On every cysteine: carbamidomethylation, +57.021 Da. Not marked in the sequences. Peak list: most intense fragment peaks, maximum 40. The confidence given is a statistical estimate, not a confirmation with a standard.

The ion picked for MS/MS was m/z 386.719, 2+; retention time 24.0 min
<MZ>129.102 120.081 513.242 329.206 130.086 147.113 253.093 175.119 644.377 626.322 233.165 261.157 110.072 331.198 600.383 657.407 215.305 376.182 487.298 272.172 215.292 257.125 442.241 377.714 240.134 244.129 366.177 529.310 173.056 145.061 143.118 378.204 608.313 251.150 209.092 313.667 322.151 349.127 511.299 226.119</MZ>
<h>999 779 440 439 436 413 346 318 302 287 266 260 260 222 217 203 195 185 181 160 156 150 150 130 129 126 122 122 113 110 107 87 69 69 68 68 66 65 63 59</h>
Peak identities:
147.11 y1
331.20 y3
487.30 y4
600.38 y5
657.41 y6
329.21 y6^2
173.06 b2
442.24 b4
626.32 b6
313.67 b6^2
129.10 y1-H2O
130.09 y1-NH3
608.31 b6-H2O
145.06 a2
377.71 parent-H2O^2
378.20 parent-NH3^2
Match: N(+0.98)GLRPSK 99%
Molecular formula: C32H57N11O11
Order taken from the database: P5-S6

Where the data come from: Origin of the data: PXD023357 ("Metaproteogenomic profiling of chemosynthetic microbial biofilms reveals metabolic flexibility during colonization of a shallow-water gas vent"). Sample details: organism: microbial mat metagenome (Epsilon- and Gammaproteobacteria); material: filamentous microbial biofilm; setting: shallow-water marine gas vent, about 3 m depth; extract: total protein, Laemmli buffer and urea, in-gel trypsin digest; method: label-free nanoLC-MS/MS, C18, Q Exactive HF, data-dependent acquisition. The digestion used trypsin.